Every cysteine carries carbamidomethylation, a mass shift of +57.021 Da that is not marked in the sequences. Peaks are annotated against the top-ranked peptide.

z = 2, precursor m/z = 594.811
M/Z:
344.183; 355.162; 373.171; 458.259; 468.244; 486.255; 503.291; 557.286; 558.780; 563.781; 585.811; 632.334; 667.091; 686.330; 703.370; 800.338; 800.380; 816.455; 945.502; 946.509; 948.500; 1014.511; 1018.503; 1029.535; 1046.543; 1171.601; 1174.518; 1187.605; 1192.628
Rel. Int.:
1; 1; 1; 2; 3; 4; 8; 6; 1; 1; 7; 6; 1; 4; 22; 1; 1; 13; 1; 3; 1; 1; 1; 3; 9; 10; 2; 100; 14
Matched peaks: {"y5": 703.370, "y6": 816.455, "y8": 1046.543, "y3": 503.291, "p-H2O 2+": 585.811, "b6": 557.286, "y4": 632.334, "b7": 686.330, "b5": 486.255, "b5-H2O": 468.244, "a5": 458.259, "y7": 945.502, "b8": 800.380, "b4": 373.171, "int(TEL)": 344.183, "b9": 1014.511, "b4-H2O": 355.162}
Assignment: AATELAENK[hydroxyisobutyryl]R
Match probability: 0.90
Not ruled out: none
Molecular formula: C49H85N15O19; Calculated monoisotopic mass: 1187.6146 Da; Intensity explained: 40%; Backbone bonds with an ion: 8 of 9; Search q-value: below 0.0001; From protein: Microtubule-actin cross-linking factor 1, isoforms 1/2/3/4 (Macf1, Q9QXZ0); Position in protein: 3702-3711; Precursor neutral mass: 1187.607 Da

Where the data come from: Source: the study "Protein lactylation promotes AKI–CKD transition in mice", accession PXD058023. Source organism: Mus musculus. Sample details: material: kidney. Cleaved with trypsin. What were the spectra measured on? timsTOF Pro. Peaks come from MaxQuant's processed lists, in which most multiply charged fragments are given as 1+.